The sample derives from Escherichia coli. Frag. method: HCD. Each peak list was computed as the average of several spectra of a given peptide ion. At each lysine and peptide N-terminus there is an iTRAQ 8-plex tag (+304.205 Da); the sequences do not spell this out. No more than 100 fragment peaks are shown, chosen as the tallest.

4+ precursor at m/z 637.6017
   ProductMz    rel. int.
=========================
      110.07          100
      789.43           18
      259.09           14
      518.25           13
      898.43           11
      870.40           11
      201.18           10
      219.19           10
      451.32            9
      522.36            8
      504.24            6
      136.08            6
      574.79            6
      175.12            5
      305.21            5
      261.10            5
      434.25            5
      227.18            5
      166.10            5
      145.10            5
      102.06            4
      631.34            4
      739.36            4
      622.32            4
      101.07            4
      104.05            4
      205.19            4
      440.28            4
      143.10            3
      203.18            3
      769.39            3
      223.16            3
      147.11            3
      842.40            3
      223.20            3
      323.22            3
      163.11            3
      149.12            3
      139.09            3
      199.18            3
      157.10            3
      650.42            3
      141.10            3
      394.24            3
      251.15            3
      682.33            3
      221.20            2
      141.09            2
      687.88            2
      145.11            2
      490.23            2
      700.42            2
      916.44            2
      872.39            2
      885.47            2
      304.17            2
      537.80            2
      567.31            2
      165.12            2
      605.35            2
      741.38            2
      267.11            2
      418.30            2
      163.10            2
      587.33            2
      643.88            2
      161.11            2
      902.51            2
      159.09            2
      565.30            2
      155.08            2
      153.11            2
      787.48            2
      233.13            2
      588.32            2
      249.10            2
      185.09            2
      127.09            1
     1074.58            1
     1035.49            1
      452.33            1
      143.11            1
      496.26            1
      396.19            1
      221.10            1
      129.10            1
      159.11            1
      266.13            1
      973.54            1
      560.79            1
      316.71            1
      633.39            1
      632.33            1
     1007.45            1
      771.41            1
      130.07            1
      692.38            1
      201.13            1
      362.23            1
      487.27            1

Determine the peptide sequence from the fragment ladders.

With a charge of 4+, the precursor at m/z 637.6017 amounts to 2546.378 Da as a neutral molecule.

In the y series, reading runs from the C-terminus and begins at water plus a proton (19.018):
y1 451.32: +432.30 = K(+304.21)
y2 522.36: +71.04 = A
y3 650.42: +128.06 = Q
y4 787.48: +137.06 = H
y 973.54: +186.06 = a gap consistent with W, or A + D, or E + G
y 1074.58: +101.04 = T
Gap between the last y ion and the whole peptide (MH+): 1472.80 = residues left unassigned

b series, N-terminal end first, starting from the mass of a proton (1.007):
b1 434.25: +433.24 = E with the terminal +304.21
b2 565.30: +131.05 = M
b3 622.32: +57.02 = G
b4 769.39: +147.07 = F
b5 898.43: +129.04 = E
b6 1035.49: +137.06 = H

From b 1035.49, y 1074.58 and the neutral mass: 438.32 = residues left unassigned

The steps fix EMGFEH<438.32>T<186.06>HQAK, where a mass stands for residues that they leave open.

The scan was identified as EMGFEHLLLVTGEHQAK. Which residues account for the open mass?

The gap of 438.32 is LLLV, calculated 438.321.
The gap of 186.06 is GE, calculated 186.064.
The peptide's calculated mass is 2546.378 Da.

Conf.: very strong, 99%
Explained peaks:
- 110.07: immonium H
- 518.25: b6++
- 898.43: b5
- 451.32: y1
- 522.36: y2
- 574.79: b7++
- 305.21: intact tag
- 434.25: b1
- 227.18: int LL
- 102.06: immonium E
- 631.34: b8++
- 622.32: b3
- 101.07: immonium Q
- 104.05: immonium M
- 769.39: b4
- 223.16: int HL-CO
- 199.18: int LL-CO
- 650.42: y3
- 394.24: y4++
- 251.15: int HL
- 687.88: b9++
- 700.42: y10++
- 537.80: y7++
- 267.11: int EH
- 587.33: y8++
- 643.88: y9++
- 565.30: b2
- 787.48: y4
- 249.10: int EH-H2O
- 1074.58: y7
- 1035.49: b6
- 266.13: int HQ
- 973.54: y6
- 633.39: y3-NH3
- 201.13: int VT
- 487.27: y6++